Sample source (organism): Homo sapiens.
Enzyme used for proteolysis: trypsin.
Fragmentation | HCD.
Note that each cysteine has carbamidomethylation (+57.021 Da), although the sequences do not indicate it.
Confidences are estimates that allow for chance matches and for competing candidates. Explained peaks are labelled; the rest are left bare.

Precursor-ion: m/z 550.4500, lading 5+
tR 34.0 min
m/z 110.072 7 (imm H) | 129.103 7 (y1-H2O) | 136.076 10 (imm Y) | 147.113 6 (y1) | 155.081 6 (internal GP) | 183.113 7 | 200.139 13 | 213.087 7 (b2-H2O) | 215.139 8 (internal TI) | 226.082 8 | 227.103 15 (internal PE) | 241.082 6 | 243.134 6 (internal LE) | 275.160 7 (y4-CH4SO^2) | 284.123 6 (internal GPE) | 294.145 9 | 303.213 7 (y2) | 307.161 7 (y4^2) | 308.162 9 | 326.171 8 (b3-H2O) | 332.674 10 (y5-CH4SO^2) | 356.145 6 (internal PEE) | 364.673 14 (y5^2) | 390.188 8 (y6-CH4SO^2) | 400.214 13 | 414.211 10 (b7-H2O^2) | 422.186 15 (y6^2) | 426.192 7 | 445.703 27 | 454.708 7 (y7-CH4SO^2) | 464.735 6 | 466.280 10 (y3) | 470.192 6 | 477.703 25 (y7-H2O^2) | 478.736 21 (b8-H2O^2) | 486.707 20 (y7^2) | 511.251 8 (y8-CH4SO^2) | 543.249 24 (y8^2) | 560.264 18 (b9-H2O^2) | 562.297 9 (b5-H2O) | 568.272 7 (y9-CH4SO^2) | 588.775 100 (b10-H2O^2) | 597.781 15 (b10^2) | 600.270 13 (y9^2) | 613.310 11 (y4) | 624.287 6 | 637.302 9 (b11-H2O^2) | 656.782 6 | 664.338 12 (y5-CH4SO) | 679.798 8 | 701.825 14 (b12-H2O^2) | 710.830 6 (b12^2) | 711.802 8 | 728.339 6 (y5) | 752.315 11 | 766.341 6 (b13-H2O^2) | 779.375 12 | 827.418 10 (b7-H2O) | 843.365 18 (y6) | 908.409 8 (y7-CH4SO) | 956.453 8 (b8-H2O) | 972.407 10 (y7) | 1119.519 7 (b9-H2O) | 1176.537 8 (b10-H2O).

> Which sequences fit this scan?
ETIVHQHEYGPEENLEDDM(ox)YRK (0.99)

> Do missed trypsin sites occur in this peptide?
1 missed, following R21.